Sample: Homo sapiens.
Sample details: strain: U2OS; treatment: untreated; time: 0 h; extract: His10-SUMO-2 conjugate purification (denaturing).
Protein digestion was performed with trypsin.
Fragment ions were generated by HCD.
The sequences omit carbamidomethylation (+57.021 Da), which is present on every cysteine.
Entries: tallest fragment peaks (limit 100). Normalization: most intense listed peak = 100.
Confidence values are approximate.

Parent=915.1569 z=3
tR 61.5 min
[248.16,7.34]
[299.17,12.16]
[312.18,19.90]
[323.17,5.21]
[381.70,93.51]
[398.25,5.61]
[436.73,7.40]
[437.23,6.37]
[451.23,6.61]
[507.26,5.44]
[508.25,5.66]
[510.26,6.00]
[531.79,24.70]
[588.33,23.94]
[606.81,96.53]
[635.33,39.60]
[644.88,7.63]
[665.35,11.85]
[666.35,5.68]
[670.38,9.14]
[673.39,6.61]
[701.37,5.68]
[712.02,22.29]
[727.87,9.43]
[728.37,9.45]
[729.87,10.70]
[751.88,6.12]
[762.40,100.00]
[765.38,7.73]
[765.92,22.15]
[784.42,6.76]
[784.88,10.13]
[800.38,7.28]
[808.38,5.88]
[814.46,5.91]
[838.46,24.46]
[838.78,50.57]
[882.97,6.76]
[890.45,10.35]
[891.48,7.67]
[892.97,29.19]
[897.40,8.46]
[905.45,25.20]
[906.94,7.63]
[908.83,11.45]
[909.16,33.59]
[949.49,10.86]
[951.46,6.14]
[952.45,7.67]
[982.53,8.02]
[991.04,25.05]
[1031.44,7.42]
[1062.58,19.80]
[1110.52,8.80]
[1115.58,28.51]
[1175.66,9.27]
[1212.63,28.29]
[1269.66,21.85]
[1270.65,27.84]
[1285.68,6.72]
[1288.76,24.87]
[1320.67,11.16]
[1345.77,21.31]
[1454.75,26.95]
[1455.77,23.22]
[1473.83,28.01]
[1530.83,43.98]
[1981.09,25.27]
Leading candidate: GALRPGNGPEILLGQGPPQQPPQQHR at M+1
Est. probability: 0.90
Mods: none
Molecular formula: C119H192N40O35
Theoretical neutral mass: 2741.4474 Da
Intensity explained: 73%
What each peak is: 762.40 (y6); 606.81 (y10(2+)); 381.70 (y6(2+)); 1530.83 (b16); 635.33 (y11(2+)); 909.16 (parent-NH3(3+)); 1115.58 (y9); 1212.63 (y10); 1473.83 (b15); 1270.65 (y11 isotope); 1454.75 (y13); 1981.09 (b20); 991.04 (b20(2+)); 1288.76 (b13); 531.79 (b11(2+)); 588.33 (b12(2+)); 765.92 (b16(2+)); 1269.66 (y11); 1345.77 (b14); 312.18 (y2); 1062.58 (b11); 299.17 (internal-LGQ); 665.35 (y5); 908.83 (parent-H2O(3+)); 949.49 (b10); 890.45 (y7); 728.37 (y13(2+) isotope); 727.87 (y13(2+)); 1175.66 (b12); 982.53 (b20-NH3(2+)); 644.88 (b13(2+)); 248.16 (b5(2+)); 784.42 (y14(2+)); 673.39 (b14(2+)); 451.23 (internal-PPQQ); 437.23 (y7-NH3(2+)); 814.46 (b17(2+)); 398.25 (b4); 323.17 (internal-PPQ)